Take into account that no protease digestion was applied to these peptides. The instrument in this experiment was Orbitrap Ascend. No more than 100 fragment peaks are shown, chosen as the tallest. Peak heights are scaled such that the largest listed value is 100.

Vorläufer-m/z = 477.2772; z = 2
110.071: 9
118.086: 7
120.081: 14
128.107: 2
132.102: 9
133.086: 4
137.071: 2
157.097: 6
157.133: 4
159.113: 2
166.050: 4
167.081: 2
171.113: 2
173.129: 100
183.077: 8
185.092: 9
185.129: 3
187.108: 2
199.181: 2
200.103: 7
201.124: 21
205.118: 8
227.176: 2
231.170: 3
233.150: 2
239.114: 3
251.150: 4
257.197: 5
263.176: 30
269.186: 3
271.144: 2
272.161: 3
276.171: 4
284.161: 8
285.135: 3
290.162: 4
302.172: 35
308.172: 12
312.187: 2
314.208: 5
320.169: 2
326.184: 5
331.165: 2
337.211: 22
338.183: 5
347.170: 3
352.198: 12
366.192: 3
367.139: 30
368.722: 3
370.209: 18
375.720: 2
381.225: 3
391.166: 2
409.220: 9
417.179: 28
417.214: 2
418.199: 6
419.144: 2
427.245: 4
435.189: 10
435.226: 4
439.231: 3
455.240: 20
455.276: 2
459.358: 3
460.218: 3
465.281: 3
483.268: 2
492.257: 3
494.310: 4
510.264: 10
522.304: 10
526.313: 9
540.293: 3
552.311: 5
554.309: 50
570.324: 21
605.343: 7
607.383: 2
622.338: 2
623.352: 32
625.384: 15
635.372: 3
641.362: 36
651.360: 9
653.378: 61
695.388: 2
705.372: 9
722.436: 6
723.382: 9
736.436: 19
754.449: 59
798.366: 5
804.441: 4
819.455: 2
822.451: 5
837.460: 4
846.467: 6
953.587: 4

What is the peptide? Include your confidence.
AQFKFTVL
Estimated confidence: very high

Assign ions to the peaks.
120.081 (Imm-F), 132.102 (y1), 183.077 (b2-NH3), 200.103 (b2), 231.170 (y2), 314.208 (y3-H2O), 347.170 (b3), 368.722 (y6-H2O(2+)), 607.383 (y5), 622.338 (b5), 695.388 (a6), 705.372 (b6-H2O), 723.382 (b6), 736.436 (y6-H2O), 754.449 (y6), 804.441 (b7-H2O), 822.451 (b7)
Probably mixed in: GLHFVVPSV [z=2] - 118.086 (y1), 171.113 (b2), 205.118 (y2), 302.172 (y3), 308.172 (b3), 455.240 (b4), 554.309 (b5), 653.378 (b6), 837.460 (b8)